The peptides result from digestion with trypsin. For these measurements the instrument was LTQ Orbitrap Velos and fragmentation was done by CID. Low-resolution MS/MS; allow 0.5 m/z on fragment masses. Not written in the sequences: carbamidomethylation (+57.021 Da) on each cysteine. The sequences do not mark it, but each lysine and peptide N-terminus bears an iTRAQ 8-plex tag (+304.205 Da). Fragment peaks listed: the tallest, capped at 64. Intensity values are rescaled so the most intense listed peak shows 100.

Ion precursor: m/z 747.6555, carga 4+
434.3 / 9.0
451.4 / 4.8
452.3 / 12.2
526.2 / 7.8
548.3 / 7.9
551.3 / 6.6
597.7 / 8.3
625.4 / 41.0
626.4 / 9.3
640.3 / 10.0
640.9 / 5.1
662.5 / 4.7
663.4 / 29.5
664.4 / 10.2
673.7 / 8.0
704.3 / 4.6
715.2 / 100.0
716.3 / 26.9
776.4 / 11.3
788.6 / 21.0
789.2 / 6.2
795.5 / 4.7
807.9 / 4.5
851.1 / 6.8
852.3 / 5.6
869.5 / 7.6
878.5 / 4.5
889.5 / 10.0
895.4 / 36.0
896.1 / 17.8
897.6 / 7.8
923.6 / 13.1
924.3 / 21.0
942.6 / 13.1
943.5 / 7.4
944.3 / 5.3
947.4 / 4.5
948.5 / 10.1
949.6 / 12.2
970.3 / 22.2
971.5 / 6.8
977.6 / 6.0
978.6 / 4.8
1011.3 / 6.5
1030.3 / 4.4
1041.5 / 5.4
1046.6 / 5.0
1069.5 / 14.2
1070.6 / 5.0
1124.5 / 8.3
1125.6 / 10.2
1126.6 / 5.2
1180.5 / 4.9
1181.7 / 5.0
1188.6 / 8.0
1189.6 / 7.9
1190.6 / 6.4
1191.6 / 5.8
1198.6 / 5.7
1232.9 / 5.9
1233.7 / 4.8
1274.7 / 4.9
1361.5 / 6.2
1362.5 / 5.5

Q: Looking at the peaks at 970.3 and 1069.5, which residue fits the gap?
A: Subtraction gives 99.2, which matches the residue mass of valine (V) (99.1).

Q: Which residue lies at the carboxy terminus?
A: Arginine, R.

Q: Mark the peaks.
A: {"y5": 625.4, "y7": 869.5, "y8": 970.3, "y9": 1069.5, "y10": 1198.6, "y12^2": 897.6, "b1": 434.3, "b2": 548.3, "b3": 663.4, "b7^2": 895.4, "b9^3": 673.7, "b11^2": 1124.5, "b12^3": 788.6, "y10-H2O": 1180.5, "y5+i": 626.4, "b3+i": 664.4, "y8+i": 971.5, "y9+i": 1070.6}

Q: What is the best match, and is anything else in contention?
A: ENDKVKYEVTEDVYTSR
Confidence in the match: almost certain, 99%
Other candidates: none found

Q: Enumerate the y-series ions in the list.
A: y5, y7, y8, y9, y10 and y12.

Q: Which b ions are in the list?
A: b1, b2, b3, b7, b9, b11 and b12.

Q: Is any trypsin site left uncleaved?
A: Total missed: 2 (after K4 and K6).